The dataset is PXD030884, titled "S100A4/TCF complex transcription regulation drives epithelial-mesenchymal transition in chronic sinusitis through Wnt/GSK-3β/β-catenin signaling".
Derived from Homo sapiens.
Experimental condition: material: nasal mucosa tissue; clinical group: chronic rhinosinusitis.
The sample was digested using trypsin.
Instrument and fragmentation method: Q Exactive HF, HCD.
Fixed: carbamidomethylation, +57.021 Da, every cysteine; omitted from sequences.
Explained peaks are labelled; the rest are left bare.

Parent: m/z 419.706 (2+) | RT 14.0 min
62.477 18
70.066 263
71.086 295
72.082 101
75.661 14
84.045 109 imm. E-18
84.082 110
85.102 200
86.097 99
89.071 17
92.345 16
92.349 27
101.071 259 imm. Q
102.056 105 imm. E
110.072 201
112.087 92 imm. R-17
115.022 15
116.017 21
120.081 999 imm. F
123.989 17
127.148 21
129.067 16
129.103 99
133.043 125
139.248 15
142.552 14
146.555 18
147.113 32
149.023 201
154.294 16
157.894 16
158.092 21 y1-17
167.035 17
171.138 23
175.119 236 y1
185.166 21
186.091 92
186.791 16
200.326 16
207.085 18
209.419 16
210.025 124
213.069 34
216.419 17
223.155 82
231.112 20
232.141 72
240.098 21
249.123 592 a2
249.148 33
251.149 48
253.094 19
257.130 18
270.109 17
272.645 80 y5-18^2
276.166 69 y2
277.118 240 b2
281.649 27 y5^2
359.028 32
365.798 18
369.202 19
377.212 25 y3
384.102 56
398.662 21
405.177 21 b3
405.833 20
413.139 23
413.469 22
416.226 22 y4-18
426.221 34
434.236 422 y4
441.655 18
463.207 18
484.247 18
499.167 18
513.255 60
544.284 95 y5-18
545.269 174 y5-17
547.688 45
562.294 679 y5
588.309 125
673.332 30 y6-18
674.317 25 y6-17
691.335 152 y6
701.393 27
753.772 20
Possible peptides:
#1 FEQGTTR | 99%
Calculated mass: 837.3981 Da
Matched intensity: 58%
Bonds covered: 6 of 6
Organism: Homo sapiens